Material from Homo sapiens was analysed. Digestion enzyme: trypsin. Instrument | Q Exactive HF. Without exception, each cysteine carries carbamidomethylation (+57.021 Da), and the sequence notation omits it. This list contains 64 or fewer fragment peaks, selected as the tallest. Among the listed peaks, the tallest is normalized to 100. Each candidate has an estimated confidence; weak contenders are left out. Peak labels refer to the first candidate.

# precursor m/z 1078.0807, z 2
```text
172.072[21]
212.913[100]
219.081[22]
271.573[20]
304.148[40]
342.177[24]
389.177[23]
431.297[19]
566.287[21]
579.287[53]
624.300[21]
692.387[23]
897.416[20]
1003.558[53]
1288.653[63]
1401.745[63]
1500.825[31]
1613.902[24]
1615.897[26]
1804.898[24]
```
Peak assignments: internal-NG at 172.072, internal-NGK(+42.01) at 342.177, y4 at 579.287, y8 at 1003.558, y11 at 1288.653, y12 at 1401.745, y13 at 1500.825, y14 at 1613.902
Likeliest peptide: AENGK(+42.01)LVINGNPITIFQER
Assignment confidence: 90%
PTMs: acetylation on K5
Chemical formula: C95H155N27O30
Mass error: +1.6 ppm
Matched intensity: 48%